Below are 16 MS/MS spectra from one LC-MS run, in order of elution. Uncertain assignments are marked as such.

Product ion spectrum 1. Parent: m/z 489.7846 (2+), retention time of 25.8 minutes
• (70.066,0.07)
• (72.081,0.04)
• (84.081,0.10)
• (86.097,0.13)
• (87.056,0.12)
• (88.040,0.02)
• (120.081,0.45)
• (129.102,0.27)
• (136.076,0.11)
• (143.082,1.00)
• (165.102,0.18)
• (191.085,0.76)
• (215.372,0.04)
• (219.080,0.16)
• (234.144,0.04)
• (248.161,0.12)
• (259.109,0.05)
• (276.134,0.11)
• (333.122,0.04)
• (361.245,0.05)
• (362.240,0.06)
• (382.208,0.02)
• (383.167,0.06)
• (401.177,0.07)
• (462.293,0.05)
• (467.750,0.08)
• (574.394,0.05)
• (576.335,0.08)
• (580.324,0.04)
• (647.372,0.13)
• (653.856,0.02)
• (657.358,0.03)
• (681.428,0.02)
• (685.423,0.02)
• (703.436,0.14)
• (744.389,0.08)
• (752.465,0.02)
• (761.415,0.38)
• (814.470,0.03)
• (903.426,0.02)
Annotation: imm(F) 120.081; y1-H2O 129.102; y6 703.436; imm(L/I) 86.097; b2 276.134; imm(K-NH3) 84.081; y3 362.240; b2-NH3 259.109; y5 574.394; y2 234.144; imm(V) 72.081; y7-NH3 814.470; y6-H2O 685.423
Ranked matches:
* FQEVIKSK (99%)
Precursor mass error: +0.1 ppm | Cleavages seen: 4 of 7 | Order not shown by the fragments: F1-Q2, V4-I5, S7-K8

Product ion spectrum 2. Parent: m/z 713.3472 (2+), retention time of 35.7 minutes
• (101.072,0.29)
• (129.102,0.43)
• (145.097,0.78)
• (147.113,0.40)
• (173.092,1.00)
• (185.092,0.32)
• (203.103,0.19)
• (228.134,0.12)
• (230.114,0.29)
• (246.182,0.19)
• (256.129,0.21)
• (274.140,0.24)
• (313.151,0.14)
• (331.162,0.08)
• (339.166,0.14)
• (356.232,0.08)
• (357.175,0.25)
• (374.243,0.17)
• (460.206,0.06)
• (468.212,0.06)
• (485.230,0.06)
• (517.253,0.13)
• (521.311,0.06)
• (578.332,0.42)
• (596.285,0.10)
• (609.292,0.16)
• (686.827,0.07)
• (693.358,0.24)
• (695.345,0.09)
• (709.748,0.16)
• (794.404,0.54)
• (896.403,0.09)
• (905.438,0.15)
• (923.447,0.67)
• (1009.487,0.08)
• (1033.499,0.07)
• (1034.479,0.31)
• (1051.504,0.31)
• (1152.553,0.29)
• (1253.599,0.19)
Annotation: b2 173.092; a2 145.097; y8 923.447; y7 794.404; y1-H2O 129.102; y5 578.332; y1 147.113; internal-TT-H2O 185.092; y9-NH3 1034.479; y9 1051.504; y10 1152.553; imm(Q) 101.072; internal-TQ 230.114; b4-H2O 357.175; y6 693.358; b3 274.140; b3-H2O 256.129; y11 1253.599; internal-TT 203.103; y2 246.182; y3 374.243; y8-H2O 905.438; internal-TTQ-H2O 313.151; y9-H2O²⁺ 517.253; internal-QV 228.134; internal-TTQ 331.162; y3-H2O 356.232; y9-H2O 1033.499; y4 521.311; internal-TTQE 460.206
Ranked matches:
* TATTQETDGFQVK (99%)
Precursor mass error: +1.1 ppm | Cleavages seen: 11 of 12 | Order not shown by the fragments: T1-A2

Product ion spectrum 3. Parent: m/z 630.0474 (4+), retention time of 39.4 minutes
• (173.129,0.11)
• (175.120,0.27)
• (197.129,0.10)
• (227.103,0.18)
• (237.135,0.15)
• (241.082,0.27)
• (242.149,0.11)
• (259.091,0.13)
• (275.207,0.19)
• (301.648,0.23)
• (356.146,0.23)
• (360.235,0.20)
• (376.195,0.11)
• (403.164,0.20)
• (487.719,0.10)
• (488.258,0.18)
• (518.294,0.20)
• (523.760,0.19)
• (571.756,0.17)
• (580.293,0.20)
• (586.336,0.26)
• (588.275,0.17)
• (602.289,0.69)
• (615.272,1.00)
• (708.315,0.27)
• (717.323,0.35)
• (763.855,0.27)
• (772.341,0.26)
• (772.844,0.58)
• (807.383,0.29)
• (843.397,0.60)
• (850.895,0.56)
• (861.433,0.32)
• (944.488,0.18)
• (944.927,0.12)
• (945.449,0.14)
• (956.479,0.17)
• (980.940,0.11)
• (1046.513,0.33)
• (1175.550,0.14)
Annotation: b7 843.397; y13-NH3²⁺ 772.844; y12²⁺ 717.323; y9 1046.513; y7 861.433; y12-H2O²⁺ 708.315; y13-H2O²⁺ 772.341; internal-PEE 356.146; y4 518.294; y9²⁺ 523.760; y2 275.207; b4 488.258; b8 956.479; y10²⁺ 588.275; y10 1175.550
Ranked matches:
* IKDMPEELQEEEGQEDVNEKK (90%)
Precursor mass error: +0.7 ppm | Cleavages seen: 9 of 20 | Order not shown by the fragments: I1-M4, P5-E7, G13-Q14, E15-V17, N18-E19

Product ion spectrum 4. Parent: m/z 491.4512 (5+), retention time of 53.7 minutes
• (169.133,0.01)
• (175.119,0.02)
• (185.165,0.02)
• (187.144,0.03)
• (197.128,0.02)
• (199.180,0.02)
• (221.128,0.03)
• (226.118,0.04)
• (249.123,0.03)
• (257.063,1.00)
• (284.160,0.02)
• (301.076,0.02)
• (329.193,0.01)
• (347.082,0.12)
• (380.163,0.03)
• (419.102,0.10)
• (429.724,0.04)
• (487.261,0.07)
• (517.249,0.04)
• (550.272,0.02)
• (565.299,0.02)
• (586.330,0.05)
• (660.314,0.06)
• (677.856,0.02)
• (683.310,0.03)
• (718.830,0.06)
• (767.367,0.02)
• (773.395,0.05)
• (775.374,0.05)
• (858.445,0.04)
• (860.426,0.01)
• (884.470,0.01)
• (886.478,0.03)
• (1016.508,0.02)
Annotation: y12²⁺ 718.830; y13²⁺ 775.374; y13³⁺ 517.249; a2 221.128; b2 249.123; b8-H2O 886.478; b3 380.163; y11²⁺ 683.310; y1 175.119; y14³⁺ 550.272; y15²⁺ 860.426
Ranked matches:
* TFMIQIAVLANHQNGRDTHMR (90%)
Precursor mass error: -0.8 ppm | Cleavages seen: 8 of 20 | Order not shown by the fragments: T1-F2, I4-I6, N11-M20
Another precursor seems to contribute: MRSGIDILVGTPGR, charge 3, m/z 491.27; its peaks: y3 329.193; y5 487.261; y6 586.330; b6 660.314; b7 773.395

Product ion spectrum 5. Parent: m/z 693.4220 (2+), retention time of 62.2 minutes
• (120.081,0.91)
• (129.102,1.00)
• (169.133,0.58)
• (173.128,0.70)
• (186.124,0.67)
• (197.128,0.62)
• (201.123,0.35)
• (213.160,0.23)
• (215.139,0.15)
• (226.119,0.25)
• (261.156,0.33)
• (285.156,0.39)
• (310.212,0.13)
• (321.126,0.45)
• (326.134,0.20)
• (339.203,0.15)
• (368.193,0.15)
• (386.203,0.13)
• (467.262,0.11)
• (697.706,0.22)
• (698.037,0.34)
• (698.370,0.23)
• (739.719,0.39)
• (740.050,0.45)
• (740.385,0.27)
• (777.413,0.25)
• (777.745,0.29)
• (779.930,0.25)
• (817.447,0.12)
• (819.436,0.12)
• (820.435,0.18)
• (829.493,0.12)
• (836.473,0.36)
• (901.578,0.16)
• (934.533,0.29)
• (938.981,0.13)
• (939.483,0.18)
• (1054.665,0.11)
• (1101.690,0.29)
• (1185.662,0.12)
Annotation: y1-H2O 129.102; b3 285.156; y10 1101.690; y8 901.578; b4-H2O 368.193; b4 386.203; b5-H2O 467.262
Ranked matches:
* NAVTVLKELSAIK (90%)
Precursor mass error: +0.3 ppm | Cleavages seen: 3 of 12 | Order not shown by the fragments: N1-V3, L6-K13

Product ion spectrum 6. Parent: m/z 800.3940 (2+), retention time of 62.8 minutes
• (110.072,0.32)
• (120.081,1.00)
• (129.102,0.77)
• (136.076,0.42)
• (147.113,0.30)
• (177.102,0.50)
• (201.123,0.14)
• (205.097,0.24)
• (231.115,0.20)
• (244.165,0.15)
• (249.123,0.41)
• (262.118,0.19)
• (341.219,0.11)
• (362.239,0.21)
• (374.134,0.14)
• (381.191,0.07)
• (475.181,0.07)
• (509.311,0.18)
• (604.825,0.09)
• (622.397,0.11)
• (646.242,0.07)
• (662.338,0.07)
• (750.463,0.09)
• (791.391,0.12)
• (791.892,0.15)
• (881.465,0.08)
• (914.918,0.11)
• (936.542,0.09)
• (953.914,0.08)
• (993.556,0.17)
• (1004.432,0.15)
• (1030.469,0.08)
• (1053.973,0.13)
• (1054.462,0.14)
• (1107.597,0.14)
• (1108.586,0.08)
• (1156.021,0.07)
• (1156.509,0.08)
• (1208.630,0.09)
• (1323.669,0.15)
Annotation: imm(F) 120.081; y1-H2O 129.102; a2 249.123; y1 147.113; y3 362.239; y4 509.311; y8 993.556; precursor-NH3²⁺ 791.892; y11 1323.669; y9 1107.597; b3-H2O 374.134; precursor-H2O²⁺ 791.391; y5 622.397; y7 936.542; y6 750.463; y10²⁺ 604.825; y10 1208.630; y11²⁺ 662.338; b6-H2O 646.242; b4-H2O 475.181
Ranked matches:
* EFDTNGWQLFSKK (99%)
Precursor mass error: +0.3 ppm | Cleavages seen: 10 of 12 | Order not shown by the fragments: E1-F2, S11-K12

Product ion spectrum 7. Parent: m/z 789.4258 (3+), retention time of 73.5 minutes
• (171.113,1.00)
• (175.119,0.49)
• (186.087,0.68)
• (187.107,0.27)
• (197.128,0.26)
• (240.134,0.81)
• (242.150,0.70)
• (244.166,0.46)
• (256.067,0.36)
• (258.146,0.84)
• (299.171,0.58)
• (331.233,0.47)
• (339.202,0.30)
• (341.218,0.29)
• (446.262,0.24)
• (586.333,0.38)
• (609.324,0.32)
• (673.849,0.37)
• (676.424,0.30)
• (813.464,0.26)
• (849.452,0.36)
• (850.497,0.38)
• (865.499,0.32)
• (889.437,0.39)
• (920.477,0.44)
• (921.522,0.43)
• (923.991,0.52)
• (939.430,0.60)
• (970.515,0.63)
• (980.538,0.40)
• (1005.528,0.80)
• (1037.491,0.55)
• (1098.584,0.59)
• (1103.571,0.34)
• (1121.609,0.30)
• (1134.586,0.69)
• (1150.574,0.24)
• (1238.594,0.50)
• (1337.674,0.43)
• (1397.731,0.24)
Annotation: b2 171.113; b3 258.146; b3-H2O 240.134; y18²⁺ 1005.528; y20²⁺ 1098.584; y3 331.233; y7 850.497; y5 609.324; b4-H2O 339.202; y10 1121.609; y4 446.262; y12 1397.731
Ranked matches:
* VASVAENKGLFEEAAKLYDLAK (90%)
Precursor mass error: +1.1 ppm | Cleavages seen: 9 of 21 | Order not shown by the fragments: V1-A2, A5-L10, F11-E12, E13-A15, K16-L17, L20-K22

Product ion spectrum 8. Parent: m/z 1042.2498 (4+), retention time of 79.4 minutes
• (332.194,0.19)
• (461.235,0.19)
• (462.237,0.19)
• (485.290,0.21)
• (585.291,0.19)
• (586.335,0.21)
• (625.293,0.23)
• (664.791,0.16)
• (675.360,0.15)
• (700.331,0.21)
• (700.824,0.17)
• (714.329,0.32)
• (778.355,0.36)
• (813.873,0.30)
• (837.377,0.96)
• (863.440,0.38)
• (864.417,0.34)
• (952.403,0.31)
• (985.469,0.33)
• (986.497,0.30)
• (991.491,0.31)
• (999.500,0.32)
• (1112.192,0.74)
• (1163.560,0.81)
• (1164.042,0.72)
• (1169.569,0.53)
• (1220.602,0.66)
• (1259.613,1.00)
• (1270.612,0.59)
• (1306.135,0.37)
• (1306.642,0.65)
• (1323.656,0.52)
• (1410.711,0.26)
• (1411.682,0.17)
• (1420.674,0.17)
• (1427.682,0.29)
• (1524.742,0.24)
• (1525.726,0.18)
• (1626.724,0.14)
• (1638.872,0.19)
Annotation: y21²⁺ 1163.560; y24²⁺ iso1 1306.642; y23²⁺ 1270.612; y10 1169.569; y24²⁺ 1306.135; b12²⁺ 778.355; b16²⁺ 985.469; b11²⁺ 714.329; b13²⁺ 813.873; y13 1410.711; y14 1524.742; y10²⁺ 585.291; y3 332.194; y4 461.235; b10²⁺ 664.791; y6 675.360; b13 1626.724
Ranked matches:
* DYYSRKEEQEVQATLESEEVDLNAGLHGNWTLENAK (90%)
Precursor mass error: +4.5 ppm | Cleavages seen: 12 of 35 | Order not shown by the fragments: D1-E10, T14-L15, S17-L22, A24-L26, H27-W30, T31-L32, N34-K36

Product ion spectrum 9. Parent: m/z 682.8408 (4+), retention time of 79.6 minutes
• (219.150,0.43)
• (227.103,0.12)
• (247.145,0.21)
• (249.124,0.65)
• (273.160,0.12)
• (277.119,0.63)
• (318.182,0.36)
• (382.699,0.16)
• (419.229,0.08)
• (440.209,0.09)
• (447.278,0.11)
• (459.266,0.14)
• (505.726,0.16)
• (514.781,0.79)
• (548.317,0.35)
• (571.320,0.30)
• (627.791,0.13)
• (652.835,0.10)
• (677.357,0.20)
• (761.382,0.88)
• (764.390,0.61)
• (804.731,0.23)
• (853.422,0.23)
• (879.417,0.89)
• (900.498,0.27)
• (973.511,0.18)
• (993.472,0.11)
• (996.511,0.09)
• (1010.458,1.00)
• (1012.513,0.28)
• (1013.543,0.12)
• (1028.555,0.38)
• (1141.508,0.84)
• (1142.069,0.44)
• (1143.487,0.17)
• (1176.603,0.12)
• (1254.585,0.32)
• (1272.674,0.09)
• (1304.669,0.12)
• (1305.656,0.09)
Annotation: y9 1010.458; y8 879.417; y20³⁺ 761.382; y10 1141.508; internal-FE-CO 249.124; internal-FE 277.119; y7 764.390; b3 318.182; y5 548.317; y11 1254.585; y22³⁺ 853.422; y6 677.357; y7²⁺ 382.699; y11²⁺ 627.791; internal-EP 227.103; y8²⁺ 440.209
Ranked matches:
* GIFEPFGRIESIQLMMDSETGRSK (90%)
Precursor mass error: -0.7 ppm | Cleavages seen: 10 of 23 | Order not shown by the fragments: G1-I2, P5-Q13, T20-K24

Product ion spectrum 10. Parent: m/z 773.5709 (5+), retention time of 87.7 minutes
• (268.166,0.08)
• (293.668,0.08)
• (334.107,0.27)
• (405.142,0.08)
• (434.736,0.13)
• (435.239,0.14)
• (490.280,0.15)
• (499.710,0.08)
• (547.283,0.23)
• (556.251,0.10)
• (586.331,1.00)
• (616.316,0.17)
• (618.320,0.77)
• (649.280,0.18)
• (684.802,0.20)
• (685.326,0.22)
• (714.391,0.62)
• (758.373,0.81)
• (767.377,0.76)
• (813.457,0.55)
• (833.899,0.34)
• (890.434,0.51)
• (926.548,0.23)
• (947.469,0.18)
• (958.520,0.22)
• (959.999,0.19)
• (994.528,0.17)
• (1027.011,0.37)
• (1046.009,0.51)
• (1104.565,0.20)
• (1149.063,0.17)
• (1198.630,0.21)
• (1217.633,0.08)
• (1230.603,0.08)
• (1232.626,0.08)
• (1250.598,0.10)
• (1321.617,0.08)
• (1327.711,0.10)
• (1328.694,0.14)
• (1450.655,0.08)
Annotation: y18-NH3²⁺ 1046.009; y15²⁺ 890.434; y14²⁺ 833.899; b13²⁺ 684.802; b12²⁺ 649.280; b10²⁺ 556.251; y10 1250.598; b9²⁺ 499.710
Ranked matches:
* KHSDNEAESLADALSSTTNILTSDLFEEEKQESPK (60%)
* none of these (40%)

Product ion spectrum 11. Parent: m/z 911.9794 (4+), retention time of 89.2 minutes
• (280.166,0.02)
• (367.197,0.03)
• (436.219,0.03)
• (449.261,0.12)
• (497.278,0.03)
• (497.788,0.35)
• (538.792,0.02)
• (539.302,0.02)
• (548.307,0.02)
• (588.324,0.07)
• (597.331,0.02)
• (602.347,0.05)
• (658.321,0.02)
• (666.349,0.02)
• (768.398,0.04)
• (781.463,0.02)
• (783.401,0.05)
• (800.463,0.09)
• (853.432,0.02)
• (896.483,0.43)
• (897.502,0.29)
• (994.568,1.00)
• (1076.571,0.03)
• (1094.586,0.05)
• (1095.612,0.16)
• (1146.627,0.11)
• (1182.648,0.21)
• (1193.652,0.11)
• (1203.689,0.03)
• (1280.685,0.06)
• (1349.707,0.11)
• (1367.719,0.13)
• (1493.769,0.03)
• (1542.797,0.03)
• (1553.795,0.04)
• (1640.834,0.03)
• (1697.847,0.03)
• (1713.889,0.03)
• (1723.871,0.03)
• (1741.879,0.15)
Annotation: y8 896.483; y7 783.401; y11²⁺ 602.347; y4 497.278; b16-NH3 1640.834
Ranked matches:
* AQPTFVKVEVPGTFVGPPSMPSGMPPLLASQPQPR (60%)
* none of these (40%)

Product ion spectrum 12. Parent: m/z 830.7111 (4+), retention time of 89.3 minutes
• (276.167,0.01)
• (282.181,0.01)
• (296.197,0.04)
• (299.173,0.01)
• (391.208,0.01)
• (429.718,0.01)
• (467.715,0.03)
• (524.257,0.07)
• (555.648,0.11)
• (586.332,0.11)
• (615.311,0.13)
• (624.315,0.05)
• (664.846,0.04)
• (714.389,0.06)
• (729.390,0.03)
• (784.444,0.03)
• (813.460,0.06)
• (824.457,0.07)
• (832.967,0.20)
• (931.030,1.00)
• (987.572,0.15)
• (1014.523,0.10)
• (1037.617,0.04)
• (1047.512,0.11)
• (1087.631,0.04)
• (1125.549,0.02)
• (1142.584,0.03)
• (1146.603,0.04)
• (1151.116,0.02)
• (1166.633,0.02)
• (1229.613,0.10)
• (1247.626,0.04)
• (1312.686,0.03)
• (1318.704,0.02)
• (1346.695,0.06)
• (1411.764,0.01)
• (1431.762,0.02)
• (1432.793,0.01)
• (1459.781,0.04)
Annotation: y18²⁺ 931.030; y16²⁺ 832.967; y19²⁺ 987.572; b10-H2O²⁺ 615.311; b8 1047.512; y16³⁺ 555.648; b10-H2O 1229.613; y16-NH3²⁺ 824.457; b8²⁺ 524.257; b11 1346.695; b10²⁺ 624.315; y21²⁺ 1087.631; b10 1247.626; b12 1459.781; b11-H2O²⁺ 664.846; y15²⁺ 784.444; b7²⁺ 467.715; a11 1318.704; b3 391.208
Ranked matches:
* YARPEWMIVTVLPVPPLSVRPAVVMQGSAR (90%)
Precursor mass error: +1.7 ppm | Cleavages seen: 9 of 29 | Order not shown by the fragments: Y1-R3, P4-M7, P13-V14, P16-R30

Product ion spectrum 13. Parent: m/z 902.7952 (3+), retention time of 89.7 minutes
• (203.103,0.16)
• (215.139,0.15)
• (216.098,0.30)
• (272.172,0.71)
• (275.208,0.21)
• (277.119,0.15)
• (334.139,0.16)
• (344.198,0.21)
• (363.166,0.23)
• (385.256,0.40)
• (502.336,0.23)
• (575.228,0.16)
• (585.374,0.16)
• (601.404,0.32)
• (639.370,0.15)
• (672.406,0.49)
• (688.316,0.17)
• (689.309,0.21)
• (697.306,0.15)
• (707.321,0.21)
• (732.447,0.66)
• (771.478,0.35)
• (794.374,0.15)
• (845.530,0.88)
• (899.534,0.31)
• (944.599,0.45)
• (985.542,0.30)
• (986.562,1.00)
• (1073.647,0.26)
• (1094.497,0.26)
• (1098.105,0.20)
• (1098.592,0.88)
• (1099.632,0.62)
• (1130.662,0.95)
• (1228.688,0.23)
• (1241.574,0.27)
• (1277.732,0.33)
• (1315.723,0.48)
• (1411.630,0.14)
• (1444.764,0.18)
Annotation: y10 1130.662; y7 845.530; y6 732.447; y8 944.599; y11 1277.732; y5 601.404; b10 1241.574; y9 1073.647; b9 1094.497; y4 502.336; y2 275.208; b6 688.316; b2 203.103; b5 575.228; internal-FGE 334.139; y11²⁺ 639.370; b12-H2O 1411.630
Ranked matches:
* TTEQDLKDYFSTFGEVLMVQVKK (99%)
Precursor mass error: +0.6 ppm | Cleavages seen: 14 of 22 | Order not shown by the fragments: E3-D5, K7-Y9, S11-T12, Q20-V21
Another precursor seems to contribute: LTFESELSQVSSIIPR, charge 2, m/z 903.49; its peaks: b2 215.139; y2 272.172; y3 385.256; y5 585.374; y6 672.406; b6 707.321; y7 771.478; y8 899.534; y9 986.562; y11 1228.688; y12 1315.723; y13 1444.764

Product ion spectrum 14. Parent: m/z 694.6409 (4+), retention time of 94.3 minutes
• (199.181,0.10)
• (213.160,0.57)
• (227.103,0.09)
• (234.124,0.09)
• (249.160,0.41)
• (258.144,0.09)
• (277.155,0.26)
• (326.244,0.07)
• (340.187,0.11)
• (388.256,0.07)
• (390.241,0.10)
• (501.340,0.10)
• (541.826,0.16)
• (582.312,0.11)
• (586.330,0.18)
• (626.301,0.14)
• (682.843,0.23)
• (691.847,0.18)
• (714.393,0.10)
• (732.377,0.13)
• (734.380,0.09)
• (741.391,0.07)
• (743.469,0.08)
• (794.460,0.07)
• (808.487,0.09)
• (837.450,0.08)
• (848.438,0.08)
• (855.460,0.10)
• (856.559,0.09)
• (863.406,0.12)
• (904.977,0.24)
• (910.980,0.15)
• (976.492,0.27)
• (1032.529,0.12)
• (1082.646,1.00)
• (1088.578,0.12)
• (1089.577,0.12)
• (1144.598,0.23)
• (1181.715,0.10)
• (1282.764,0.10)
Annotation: y9 1082.646; b2 213.160; y9²⁺ 541.826; internal-PEL 340.187; internal-PELIE 582.312; y11 1282.764; y10 1181.715; internal-LLY 390.241; y4 501.340; y2-NH3 258.144; y7 856.559; y6 743.469; b3 326.244; y3 388.256; y14²⁺ 794.460
Ranked matches:
* VLLYLMSPRDPAHTVPELIELLQK (90%)
Precursor mass error: -2.1 ppm | Cleavages seen: 10 of 23 | Order not shown by the fragments: V1-L2, Y4-D10, P11-H13, P16-E17, I19-E20, L22-K24

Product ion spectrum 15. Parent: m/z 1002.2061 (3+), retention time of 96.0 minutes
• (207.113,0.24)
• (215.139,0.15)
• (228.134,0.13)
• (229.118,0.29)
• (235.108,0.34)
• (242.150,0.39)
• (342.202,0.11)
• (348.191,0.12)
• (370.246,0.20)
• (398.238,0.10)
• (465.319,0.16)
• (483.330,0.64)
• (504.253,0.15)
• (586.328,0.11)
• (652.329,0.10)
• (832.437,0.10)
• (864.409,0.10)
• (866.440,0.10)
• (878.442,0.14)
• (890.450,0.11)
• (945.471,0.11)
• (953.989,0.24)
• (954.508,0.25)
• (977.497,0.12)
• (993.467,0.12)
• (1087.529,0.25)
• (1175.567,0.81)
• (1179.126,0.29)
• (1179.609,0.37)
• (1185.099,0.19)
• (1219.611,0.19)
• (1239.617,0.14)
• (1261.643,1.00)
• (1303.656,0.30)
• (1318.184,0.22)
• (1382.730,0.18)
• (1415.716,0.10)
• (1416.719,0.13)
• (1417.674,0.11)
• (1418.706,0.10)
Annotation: y22²⁺ 1261.643; y11 1175.567; b4 483.330; b2 242.150; y12 1303.656; internal-DL 229.118; y23²⁺ 1318.184; b3 370.246; b4-H2O 465.319; y4 504.253; y16-H2O²⁺ 878.442; internal-DLL 342.202; y12²⁺ 652.329
Ranked matches:
* LQKLPFYDLLDELIKPTSLASDNSQR (90%)
Precursor mass error: +1.6 ppm | Cleavages seen: 6 of 25 | Order not shown by the fragments: L1-Q2, P5-I14, P16-D22, N23-R26

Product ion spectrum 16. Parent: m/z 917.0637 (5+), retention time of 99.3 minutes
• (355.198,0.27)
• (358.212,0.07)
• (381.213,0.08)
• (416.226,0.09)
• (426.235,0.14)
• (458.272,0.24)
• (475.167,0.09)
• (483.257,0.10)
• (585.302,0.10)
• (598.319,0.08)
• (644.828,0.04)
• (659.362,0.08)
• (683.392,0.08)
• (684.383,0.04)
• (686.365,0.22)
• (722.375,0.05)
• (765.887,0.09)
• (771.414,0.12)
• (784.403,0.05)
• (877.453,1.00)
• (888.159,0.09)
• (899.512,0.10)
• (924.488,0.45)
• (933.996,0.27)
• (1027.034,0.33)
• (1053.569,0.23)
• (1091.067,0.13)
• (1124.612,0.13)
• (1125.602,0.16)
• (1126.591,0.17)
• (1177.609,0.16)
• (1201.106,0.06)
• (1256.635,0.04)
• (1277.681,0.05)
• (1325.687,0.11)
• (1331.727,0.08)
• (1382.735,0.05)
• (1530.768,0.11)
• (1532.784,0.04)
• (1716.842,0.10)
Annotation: y15²⁺ 877.453; y17²⁺ 1027.034; y16²⁺ 933.996; y19²⁺ 1126.591; y18²⁺ 1091.067; y13²⁺ 771.414; y23²⁺ 1325.687; y15³⁺ 585.302; y5 659.362; internal-PSLTAQ 598.319; internal-PFL 358.212; b21²⁺ 1201.106
Ranked matches:
* NTPFLYDLVMTHALEWPSLTAQWLPDVTRPEGKDFSIHR (60%)
* none of these (40%)

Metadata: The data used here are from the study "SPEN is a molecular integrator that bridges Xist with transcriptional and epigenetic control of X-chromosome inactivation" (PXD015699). Origin (species): Mus musculus. The protease here was trypsin. Run on Q Exactive HF-X, fragmented with HCD.